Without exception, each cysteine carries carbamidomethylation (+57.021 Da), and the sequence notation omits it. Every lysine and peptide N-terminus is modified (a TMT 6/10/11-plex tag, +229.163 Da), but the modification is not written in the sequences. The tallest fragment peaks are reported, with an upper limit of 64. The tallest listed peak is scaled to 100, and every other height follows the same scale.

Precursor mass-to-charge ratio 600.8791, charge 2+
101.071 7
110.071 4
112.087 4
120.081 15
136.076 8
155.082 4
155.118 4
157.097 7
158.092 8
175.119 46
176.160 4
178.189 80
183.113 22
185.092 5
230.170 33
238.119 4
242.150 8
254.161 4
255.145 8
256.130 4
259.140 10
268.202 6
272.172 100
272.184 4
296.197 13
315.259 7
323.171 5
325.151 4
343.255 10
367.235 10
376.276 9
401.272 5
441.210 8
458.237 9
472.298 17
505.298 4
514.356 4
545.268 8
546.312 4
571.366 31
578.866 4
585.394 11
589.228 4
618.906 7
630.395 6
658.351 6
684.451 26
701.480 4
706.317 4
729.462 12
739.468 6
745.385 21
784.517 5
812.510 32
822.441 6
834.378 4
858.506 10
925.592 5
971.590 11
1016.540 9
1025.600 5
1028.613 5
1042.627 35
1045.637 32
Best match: LEVLQLTR
Posterior probability: 99%
Runners-up: none in contention
Modified residues: only the fixed ones
Calculated monoisotopic mass: 1199.7441 Da
Intensity explained: 33%
Backbone bonds with an ion: 7 of 7
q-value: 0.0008
From protein: Uncharacterized protein C6orf136 (C6orf136, Q5SQH8)
Location: 213-220
Matched peaks:
101.071 7 immonium Q
110.071 4 unassigned
112.087 4 immonium R-NH3
120.081 15 unassigned
136.076 8 unassigned
155.082 4 unassigned
155.118 4 unassigned
157.097 7 unassigned
158.092 8 y1-NH3
175.119 46 y1
176.160 4 unassigned
178.189 80 unassigned
183.113 22 unassigned
185.092 5 unassigned
230.170 33 intact tag
238.119 4 unassigned
242.150 8 unassigned
254.161 4 unassigned
255.145 8 unassigned
256.130 4 unassigned
259.140 10 y2-NH3
268.202 6 unassigned
272.172 100 unassigned
272.184 4 unassigned
296.197 13 unassigned
315.259 7 a1
323.171 5 unassigned
325.151 4 unassigned
343.255 10 b1
367.235 10 unassigned
376.276 9 unassigned
401.272 5 unassigned
441.210 8 unassigned
458.237 9 unassigned
472.298 17 b2
505.298 4 unassigned
514.356 4 unassigned
545.268 8 unassigned
546.312 4 unassigned
571.366 31 b3
578.866 4 unassigned
585.394 11 unassigned
589.228 4 unassigned
618.906 7 unassigned
630.395 6 y5
658.351 6 unassigned
684.451 26 b4
701.480 4 unassigned
706.317 4 unassigned
729.462 12 y6
739.468 6 unassigned
745.385 21 unassigned
784.517 5 a5
812.510 32 b5
822.441 6 unassigned
834.378 4 unassigned
858.506 10 y7
925.592 5 b6
971.590 11 unassigned
1016.540 9 unassigned
1025.600 5 unassigned
1028.613 5 unassigned
1042.627 35 unassigned
1045.637 32 unassigned

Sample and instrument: Organism of origin: Homo sapiens. Proteins were proteolysed with trypsin. The instrument in this experiment was Q Exactive; ions were fragmented by HCD.